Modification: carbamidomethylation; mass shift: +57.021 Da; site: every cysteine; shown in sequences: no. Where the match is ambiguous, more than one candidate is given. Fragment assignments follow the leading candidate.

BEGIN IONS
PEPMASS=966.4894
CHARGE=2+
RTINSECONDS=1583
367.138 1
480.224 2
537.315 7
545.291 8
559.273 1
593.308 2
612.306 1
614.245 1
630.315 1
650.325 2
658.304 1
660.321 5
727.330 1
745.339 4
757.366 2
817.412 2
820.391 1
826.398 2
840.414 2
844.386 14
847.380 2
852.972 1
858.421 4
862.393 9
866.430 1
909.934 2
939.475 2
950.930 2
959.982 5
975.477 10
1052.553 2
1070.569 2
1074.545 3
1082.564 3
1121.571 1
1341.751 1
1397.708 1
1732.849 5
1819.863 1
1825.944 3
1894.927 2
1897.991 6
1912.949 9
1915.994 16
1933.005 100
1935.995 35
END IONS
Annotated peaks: 545.291 -> y5+; 660.321 -> y6+; 862.393 -> y7+; 975.477 -> y8+; 1074.545 -> y9+; 866.430 -> y16++; 909.934 -> y17++; 559.273 -> b6+; 630.315 -> b7+; 745.339 -> b8+; 858.421 -> b9+; 1070.569 -> b11+; 844.386 -> y7-H2O+; 612.306 -> b7-H2O+; 727.330 -> b8-H2O+; 840.414 -> b9-H2O+; 939.475 -> b10-H2O+; 1052.553 -> b11-H2O+
Likeliest peptide: ISVGSDADLVIW[Oxidation]DPDSVK, probability 90%
PTMs: oxidation on W12
Molecular formula: C85H134N20O31
Calculated monoisotopic mass: 1930.9524 Da
Intensity explained: 26%
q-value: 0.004
Source protein: Dihydropyrimidinase-related protein 2 (Dpysl2, O08553)
Position in protein: 401-418
Neutral mass: 1930.964 Da
Residues whose order the peaks leave open: V3-D6, P14-K18

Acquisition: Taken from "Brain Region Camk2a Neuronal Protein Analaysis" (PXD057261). The sample derives from Mus musculus. Recorded for this sample: extract: BONCAT-labelled protein enrichment (DBCO beads). Digestion: trypsin. Data were collected on timsTOF Pro.